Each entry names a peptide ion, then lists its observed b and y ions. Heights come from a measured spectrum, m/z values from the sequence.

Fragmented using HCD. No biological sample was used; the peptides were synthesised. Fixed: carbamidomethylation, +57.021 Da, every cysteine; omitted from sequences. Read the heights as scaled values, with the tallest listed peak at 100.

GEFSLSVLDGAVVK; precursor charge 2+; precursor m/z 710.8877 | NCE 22
147.113 | 9 y1; 187.071 | 9 b2; 246.181 | 9 y2; 334.140 | 12 b3; 345.250 | 7 y3; 416.287 | 2 y4
421.172 | 12 b4; 473.308 | 12 y5; 500.806 | 2 y10(2+); 534.256 | 16 b5; 544.322 | 1 y11(2+); 588.335 | 26 y6
617.856 | 25 y12(2+); 621.288 | 10 b6; 701.419 | 54 y7; 720.356 | 7 b7; 800.488 | 31 y8; 833.440 | 4 b8
887.520 | 100 y9; 948.467 | 3 b9; 1000.604 | 21 y10; 1076.526 | 2 b11; 1087.636 | 22 y11; 1175.594 | 4 b12
1234.704 | 7 y12; 1274.663 | 3 b13

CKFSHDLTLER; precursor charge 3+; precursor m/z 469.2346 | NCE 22
175.119 | 13 y1; 289.133 | 6 b2; 304.162 | 6 y2; 330.650 | 40 b5(2+); 388.163 | 100 b6(2+); 417.246 | 21 y3
436.201 | 6 b3; 442.235 | 13 y7(2+); 444.705 | 62 b7(2+); 485.751 | 8 y8(2+); 495.229 | 15 b8(2+); 518.293 | 83 y4
551.771 | 4 b9(2+); 559.285 | 51 y9(2+); 616.292 | 11 b10(2+); 623.333 | 9 y10(2+); 631.377 | 49 y5; 660.292 | 6 b5
746.404 | 57 y6; 775.319 | 2 b6

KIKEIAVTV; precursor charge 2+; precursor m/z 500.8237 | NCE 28
118.086 | 14 y1; 219.134 | 100 y2; 242.186 | 3 b2; 318.202 | 3 y3; 370.281 | 2 b3; 391.760 | 10 b7(2+)
442.284 | 21 b8(2+); 499.324 | 2 b4; 612.408 | 7 b5; 683.445 | 14 b6; 759.461 | 4 y7; 782.513 | 51 b7
872.545 | 2 y8; 883.561 | 10 b8

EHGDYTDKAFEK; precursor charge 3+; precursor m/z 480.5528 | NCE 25
147.113 | 29 y1; 267.109 | 31 b2; 276.155 | 5 y2; 311.682 | 17 y5(2+); 324.130 | 2 b3; 369.195 | 6 y6(2+)
419.719 | 6 y7(2+); 423.224 | 9 y3; 439.157 | 8 b4; 494.261 | 32 y4; 501.251 | 47 y8(2+); 509.217 | 3 b9(2+)
558.764 | 6 y9(2+); 582.751 | 5 b10(2+); 587.275 | 100 y10(2+); 602.221 | 6 b5; 622.356 | 8 y5; 647.273 | 11 b11(2+)
655.804 | 5 y11(2+); 703.268 | 2 b6; 737.383 | 10 y6; 818.295 | 5 b7; 838.430 | 4 y7

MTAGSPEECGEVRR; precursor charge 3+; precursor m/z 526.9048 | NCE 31
175.119 | 6 y1; 233.095 | 12 b2; 388.695 | 3 y6(2+); 430.288 | 1 y3; 453.217 | 3 y7(2+); 566.264 | 29 y9(2+)
609.780 | 7 y10(2+); 638.291 | 34 y11(2+); 673.810 | 100 y12(2+); 724.333 | 60 y13(2+)

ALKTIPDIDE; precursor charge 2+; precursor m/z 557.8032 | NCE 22
148.060 | 35 y1; 185.128 | 13 b2; 263.087 | 92 y2; 313.223 | 5 b3; 370.221 | 3 b7(2+); 376.171 | 6 y3
414.271 | 6 b4; 426.763 | 6 b8(2+); 484.277 | 44 b9(2+); 491.198 | 4 y4; 527.355 | 76 b5; 588.251 | 100 y5
624.408 | 4 b6; 701.335 | 3 y6; 739.435 | 16 b7; 802.383 | 2 y7; 852.519 | 33 b8; 930.478 | 10 y8
967.546 | 21 b9

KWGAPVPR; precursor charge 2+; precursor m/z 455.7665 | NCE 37
175.119 | 7 y1; 234.650 | 2 y4(2+); 272.172 | 17 y2; 315.182 | 2 b2; 371.240 | 2 y3; 443.240 | 1 b4
468.293 | 34 y4; 539.330 | 10 y5; 596.352 | 100 y6; 782.431 | 62 y7

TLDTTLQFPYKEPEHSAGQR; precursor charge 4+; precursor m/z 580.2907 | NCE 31
175.119 | 4 y1; 215.139 | 44 b2; 328.167 | 14 y6(2+); 330.166 | 10 b3; 360.199 | 4 y3; 441.215 | 18 y8(2+)
466.897 | 5 y12(3+); 505.736 | 3 y9(2+); 515.920 | 4 y13(3+); 518.268 | 37 y5; 558.606 | 4 y14(3+); 569.784 | 14 y10(2+)
596.301 | 9 y15(3+); 629.983 | 15 y16(3+); 651.315 | 10 y11(2+); 655.327 | 12 y6; 663.666 | 12 y17(3+); 699.842 | 100 y12(2+)
702.008 | 35 y18(3+); 739.703 | 2 y19(3+); 773.376 | 64 y13(2+); 784.370 | 4 y7; 837.405 | 22 y14(2+); 881.422 | 48 y8
893.947 | 17 y15(2+); 944.460 | 10 b16(2+); 1010.465 | 14 y9; 1138.560 | 5 y10; 1301.623 | 2 y11; 1398.676 | 5 y12

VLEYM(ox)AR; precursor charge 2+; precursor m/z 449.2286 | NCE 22
213.160 | 36 b2; 246.156 | 2 y2; 342.202 | 5 b3; 343.152 | 1 y5(2+); 393.191 | 3 y3; 399.694 | 13 y6(2+)
556.255 | 22 y4; 685.297 | 100 y5; 798.381 | 18 y6

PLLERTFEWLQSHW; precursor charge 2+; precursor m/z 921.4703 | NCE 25
205.097 | 5 y1; 211.144 | 4 b2; 342.156 | 49 y2; 429.188 | 33 y3; 453.271 | 3 b4; 557.247 | 18 y4
586.809 | 5 b9(2+); 609.372 | 3 b5; 670.331 | 16 y5; 695.339 | 3 y10(2+); 707.380 | 8 b11(2+); 710.420 | 3 b6
750.896 | 11 b12(2+); 759.860 | 2 y11(2+); 816.402 | 9 y12(2+); 819.425 | 100 b13(2+); 856.410 | 22 y6; 857.488 | 7 b7
872.944 | 2 y13(2+); 985.453 | 5 y7; 986.531 | 27 b8; 1172.610 | 18 b9; 1285.694 | 25 b10; 1389.670 | 3 y10
1413.753 | 27 b11; 1500.785 | 34 b12

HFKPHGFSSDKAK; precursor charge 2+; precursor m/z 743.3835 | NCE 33
147.113 | 7 y1; 218.150 | 9 y2; 285.135 | 100 b2; 346.245 | 11 y3; 413.230 | 15 b3; 570.765 | 8 b10(2+)
601.320 | 9 y11(2+); 634.812 | 13 b11(2+); 670.331 | 12 b12(2+); 674.854 | 6 y12(2+); 839.426 | 17 y8; 976.485 | 10 y9
1073.537 | 65 y10; 1140.522 | 7 b10; 1201.632 | 21 y11; 1348.701 | 5 y12